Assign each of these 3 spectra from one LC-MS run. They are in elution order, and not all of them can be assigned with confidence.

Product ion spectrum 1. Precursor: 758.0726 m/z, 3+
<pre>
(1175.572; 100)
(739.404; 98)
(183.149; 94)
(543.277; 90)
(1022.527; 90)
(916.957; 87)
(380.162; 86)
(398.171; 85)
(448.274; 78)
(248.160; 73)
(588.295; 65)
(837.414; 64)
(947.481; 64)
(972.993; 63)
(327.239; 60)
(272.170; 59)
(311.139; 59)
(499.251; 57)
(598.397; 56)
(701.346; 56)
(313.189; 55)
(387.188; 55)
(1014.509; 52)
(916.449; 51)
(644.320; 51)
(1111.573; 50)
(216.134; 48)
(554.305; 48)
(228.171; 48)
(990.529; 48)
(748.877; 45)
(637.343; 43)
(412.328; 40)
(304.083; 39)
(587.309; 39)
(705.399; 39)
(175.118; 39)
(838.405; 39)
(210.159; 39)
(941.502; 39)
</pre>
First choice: KVVISAPSKDAPMFVM[Oxidation]GVNHK isolated at M+1 - 90%
Mods: oxidation on M16; Calculated mass: 2270.1915 Da; Matched intensity: 48%; Bond coverage: 8 of 20; Neutral mass: 2271.196 Da (M+1 peak)
Peak assignments: y5 = 554.305; y6 = 701.346; y8 = 947.481; y10 = 1175.572; y10++ = 588.295; y15++ = 837.414; y17++ = 916.449; y18++ = 972.993; y19++ = 1022.527; b2 = 228.171; b3 = 327.239; b6 = 598.397; y6-CH4SO = 637.343; y10-CH4SO = 1111.573; y19-CH4SO++ = 990.529; b2-H2O = 210.159; PSK internal = 313.189; PSKDA internal = 499.251; y17++ 13C = 916.957

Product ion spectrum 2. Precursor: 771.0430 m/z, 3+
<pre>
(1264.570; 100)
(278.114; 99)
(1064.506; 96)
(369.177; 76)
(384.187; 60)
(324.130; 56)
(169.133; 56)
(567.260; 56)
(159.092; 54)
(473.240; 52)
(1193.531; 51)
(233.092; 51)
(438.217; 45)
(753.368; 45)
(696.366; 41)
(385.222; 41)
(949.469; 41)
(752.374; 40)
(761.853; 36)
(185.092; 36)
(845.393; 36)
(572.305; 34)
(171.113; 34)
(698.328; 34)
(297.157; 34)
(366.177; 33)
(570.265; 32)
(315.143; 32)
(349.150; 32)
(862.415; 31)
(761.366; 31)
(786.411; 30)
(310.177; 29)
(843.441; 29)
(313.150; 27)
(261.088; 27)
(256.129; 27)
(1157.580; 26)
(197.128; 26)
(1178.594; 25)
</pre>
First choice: GILSM[Oxidation]ANSGPSTNGSQFFITHK isolated at M+1 - 35%; or GILSM[Oxidation]ANSGPSTN[Deamidated]GSQFFITHK - 10%; or GILSM[Oxidation]AN[Deamidated]SGPSTNGSQFFITHK - 5%; or other - 50%
Either deamidation, or the instrument picked a heavier isotope.
Neutral mass: 2310.107 Da (M+1 peak)
Peak assignments for the first candidate: y3 = 385.222; y10 = 1178.594; b2 = 171.113; y14-NH3++ = 752.374

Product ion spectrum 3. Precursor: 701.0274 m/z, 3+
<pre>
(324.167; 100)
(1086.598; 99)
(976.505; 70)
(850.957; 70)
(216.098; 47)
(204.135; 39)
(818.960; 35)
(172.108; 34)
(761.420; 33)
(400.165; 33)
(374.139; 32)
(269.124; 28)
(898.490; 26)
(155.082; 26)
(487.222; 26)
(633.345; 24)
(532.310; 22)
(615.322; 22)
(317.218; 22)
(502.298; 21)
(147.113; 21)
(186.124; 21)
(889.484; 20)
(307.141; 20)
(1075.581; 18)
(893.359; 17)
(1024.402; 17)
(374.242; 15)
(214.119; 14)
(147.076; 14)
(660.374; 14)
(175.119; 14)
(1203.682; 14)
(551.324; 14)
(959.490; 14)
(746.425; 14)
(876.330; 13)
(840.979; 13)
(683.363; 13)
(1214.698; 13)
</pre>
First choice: GGPGMPEM[Oxidation]LKPTAAIMGAGLGK isolated at M+1 - 99%
Mods: oxidation on M8; Calculated mass: 2099.0577 Da; Matched intensity: 45%; Bond coverage: 11 of 21; Neutral mass: 2100.060 Da (M+1 peak)
Peak assignments: y1 = 147.113; y2 = 204.135; y3 = 317.218; y4 = 374.242; y6 = 502.298; y7 = 633.345; y8 = 746.425; y12 = 1086.598; y13 = 1214.698; y17++ = 850.957; b4 = 269.124; b5 = 400.165; y2-H2O = 186.124; y17-CH4SO++ = 818.960; PEM[Oxidation] internal = 374.139; PEM[Oxidation]L internal = 487.222

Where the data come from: The origin of the sample is Maribacter sp. MAR_2009_72. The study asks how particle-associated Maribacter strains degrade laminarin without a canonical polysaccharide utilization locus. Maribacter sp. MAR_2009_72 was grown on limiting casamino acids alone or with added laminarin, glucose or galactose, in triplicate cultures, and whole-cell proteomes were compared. Sample conditions: strain: MAR_2009_72 (DSM 29384); material: cells; medium: HaHa_100V with 0.3 g/L casamino acids; treatment: galactose; dose: 2 g/L; time: harvest at OD600 0.25. Protease: trypsin. How were the spectra acquired? On Q Exactive HF, using HCD.